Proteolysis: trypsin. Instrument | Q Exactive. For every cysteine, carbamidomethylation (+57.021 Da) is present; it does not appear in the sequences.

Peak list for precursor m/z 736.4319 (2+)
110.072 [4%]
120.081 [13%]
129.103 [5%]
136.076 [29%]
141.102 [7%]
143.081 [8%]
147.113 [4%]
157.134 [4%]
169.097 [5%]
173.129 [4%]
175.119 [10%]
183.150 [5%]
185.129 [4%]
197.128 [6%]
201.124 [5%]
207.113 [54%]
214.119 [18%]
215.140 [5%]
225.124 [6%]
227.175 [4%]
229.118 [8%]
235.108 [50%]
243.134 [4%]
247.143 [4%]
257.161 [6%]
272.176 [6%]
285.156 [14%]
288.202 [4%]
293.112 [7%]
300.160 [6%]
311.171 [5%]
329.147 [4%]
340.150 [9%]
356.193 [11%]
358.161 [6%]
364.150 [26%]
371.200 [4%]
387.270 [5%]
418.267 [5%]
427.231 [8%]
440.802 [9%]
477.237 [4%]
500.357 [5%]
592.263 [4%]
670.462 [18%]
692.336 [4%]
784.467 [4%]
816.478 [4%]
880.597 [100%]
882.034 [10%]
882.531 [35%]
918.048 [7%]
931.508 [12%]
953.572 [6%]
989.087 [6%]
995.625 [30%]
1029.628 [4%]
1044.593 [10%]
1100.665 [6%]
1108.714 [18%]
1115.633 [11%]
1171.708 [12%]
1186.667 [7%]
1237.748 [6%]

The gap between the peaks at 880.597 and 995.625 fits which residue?
Taking the difference yields 115.028, in agreement with aspartate (D), residue mass 115.027.

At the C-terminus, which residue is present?
Arginine, i.e. R.

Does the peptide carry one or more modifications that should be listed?
Negative.

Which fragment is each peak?
136.076 Imm-Y, 175.119 y1, 201.124 int LD-CO, 207.113 a2, 215.140 int EL-CO, 225.124 int EL-H2O, 227.175 int LI, 229.118 int LD, 235.108 b2, 243.134 int EL, 288.202 y2, 293.112 int YE, 340.150 int ELD-H2O, 358.161 int ELD, 364.150 b3, 387.270 y3, 440.802 y8 2+, 477.237 b4, 500.357 y4, 592.263 b5, 670.462 y6, 880.597 y8, 995.625 y9, 1108.714 y10, 1237.748 y11

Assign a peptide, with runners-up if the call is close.
* AYELDPIGLIVLR (prob. 0.99)

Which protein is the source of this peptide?
PqqA peptide cyclase (pqqE, A0A3G8M614, Methylocystis rosea), residues 42 to 54.

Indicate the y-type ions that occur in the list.
y1, y2, y3, y4, y6, y8, y9, y10 and y11.

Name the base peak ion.
That's y8 at m/z 880.597, in other words the last 8 residues (PIGLIVLR), charge 1+.

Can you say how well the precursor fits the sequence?
Calculated m/z 736.4296 implies an error of +3.1 ppm.